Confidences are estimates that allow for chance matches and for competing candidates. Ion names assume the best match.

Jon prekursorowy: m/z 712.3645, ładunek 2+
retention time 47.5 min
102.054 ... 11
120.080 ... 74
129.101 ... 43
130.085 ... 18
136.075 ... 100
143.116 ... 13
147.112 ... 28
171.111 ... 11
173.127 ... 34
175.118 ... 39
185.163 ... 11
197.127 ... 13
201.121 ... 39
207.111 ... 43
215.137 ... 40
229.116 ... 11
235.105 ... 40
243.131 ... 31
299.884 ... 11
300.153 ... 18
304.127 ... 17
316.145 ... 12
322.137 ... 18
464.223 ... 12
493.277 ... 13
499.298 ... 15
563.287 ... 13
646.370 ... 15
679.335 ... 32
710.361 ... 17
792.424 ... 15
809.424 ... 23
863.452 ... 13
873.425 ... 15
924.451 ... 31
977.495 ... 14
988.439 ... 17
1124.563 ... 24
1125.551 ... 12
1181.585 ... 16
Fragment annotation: 147.112 (y1 +K) | 493.277 (y4 +AFQ) | 679.335 (y6 +GE) | 792.424 (y7 +I) | 863.452 (y8 +A) | 977.495 (y9 +N) | 1124.563 (y10 +F) | 1181.585 (y11 +G) | 243.131 (b2 +IE) | 300.153 (b3 +G) | 129.101 (y1-H2O) | 130.085 (y1-NH3) | 215.137 (a2) | 102.054 (Imm-E) | 120.080 (Imm-F)
Sequence: IEGFNAIGEAFQK
Probability: 0.99
Next best: none
Modifications: none | Precursor error: +0.1 ppm | Share of listed intensity explained: 40% | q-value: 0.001 | Precursor neutral mass: 1422.714 Da

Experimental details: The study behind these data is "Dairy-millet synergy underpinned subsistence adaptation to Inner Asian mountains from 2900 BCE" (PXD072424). The digesting enzyme was trypsin. Spectra were acquired on Q Exactive HF.